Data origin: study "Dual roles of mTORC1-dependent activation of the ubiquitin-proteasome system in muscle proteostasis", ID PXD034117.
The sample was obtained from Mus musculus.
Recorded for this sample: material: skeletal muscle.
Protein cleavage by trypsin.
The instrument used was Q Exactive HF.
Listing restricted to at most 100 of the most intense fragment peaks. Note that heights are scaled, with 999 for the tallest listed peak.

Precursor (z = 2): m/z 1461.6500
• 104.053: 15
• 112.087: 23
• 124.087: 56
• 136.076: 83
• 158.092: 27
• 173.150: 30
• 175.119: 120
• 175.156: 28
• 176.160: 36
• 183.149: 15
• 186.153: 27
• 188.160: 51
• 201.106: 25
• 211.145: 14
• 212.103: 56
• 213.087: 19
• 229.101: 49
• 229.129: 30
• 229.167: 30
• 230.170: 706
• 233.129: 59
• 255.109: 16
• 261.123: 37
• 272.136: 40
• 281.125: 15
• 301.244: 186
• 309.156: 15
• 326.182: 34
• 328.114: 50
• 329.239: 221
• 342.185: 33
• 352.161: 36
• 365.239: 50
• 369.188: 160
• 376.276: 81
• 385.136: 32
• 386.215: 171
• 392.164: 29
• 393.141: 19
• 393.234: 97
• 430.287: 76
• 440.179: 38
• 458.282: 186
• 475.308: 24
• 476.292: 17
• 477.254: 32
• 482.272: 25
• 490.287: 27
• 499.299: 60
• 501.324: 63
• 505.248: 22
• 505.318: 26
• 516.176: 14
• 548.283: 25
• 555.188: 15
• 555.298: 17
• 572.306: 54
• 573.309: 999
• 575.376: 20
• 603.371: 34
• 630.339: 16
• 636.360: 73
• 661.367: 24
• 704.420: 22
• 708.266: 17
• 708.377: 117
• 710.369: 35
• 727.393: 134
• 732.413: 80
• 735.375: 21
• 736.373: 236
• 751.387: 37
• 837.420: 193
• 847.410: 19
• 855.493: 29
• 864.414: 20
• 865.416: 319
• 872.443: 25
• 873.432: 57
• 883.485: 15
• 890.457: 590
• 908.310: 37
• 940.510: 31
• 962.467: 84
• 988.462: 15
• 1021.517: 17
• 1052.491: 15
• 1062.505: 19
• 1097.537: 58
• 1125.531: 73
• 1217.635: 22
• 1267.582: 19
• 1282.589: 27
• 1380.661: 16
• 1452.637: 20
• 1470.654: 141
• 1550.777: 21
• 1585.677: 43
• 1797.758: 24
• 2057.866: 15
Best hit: [TMT6plex]-VEDYEPYPDDGMGYGDYPMLPNR
Confidence in the match: near certain, 99%
Mods: a TMT 6/10/11-plex tag on the N-terminus
Monoisotopic mass: 2921.2727 Da
Precursor error: +4.4 ppm
Backbone bonds with an ion: 17 of 22
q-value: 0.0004
Neutral mass: 2921.285 Da
Peak identities:
104.053,Imm-M
112.087,Imm-R-NH3
136.076,Imm-Y
158.092,y1-NH3
175.119,y1
183.149,internal-LP-CO
201.106,internal-PM-CO
211.145,internal-LP
212.103,internal-PN
213.087,internal-PD
229.101,internal-PM
230.170,cleaved tag
233.129,internal-PY-CO
261.123,internal-PY
272.136,y2-NH3
301.244,a1
328.114,internal-PDD
329.239,b1
342.185,internal-PML
369.188,y3-NH3
385.136,internal-PDDG
386.215,y3
392.164,internal-YPM
393.141,internal-GYGD
430.287,a2
458.282,b2
482.272,y4-NH3
499.299,y4
505.248,internal-YPML
516.176,internal-PDDGM
555.298,b3-H2O
573.309,b3
630.339,y5
708.377,a4
710.369,y6-NH3
727.393,y6
736.373,b4
837.420,a5
847.410,b5-H2O
865.416,b5
873.432,y7-NH3
890.457,y7
962.467,b6
988.462,y8-NH3
1062.505,y9
1097.537,a7
1125.531,b7
1282.589,y11
1452.637,b10
1470.654,y13
1585.677,y14
1797.758,y16
2057.866,y18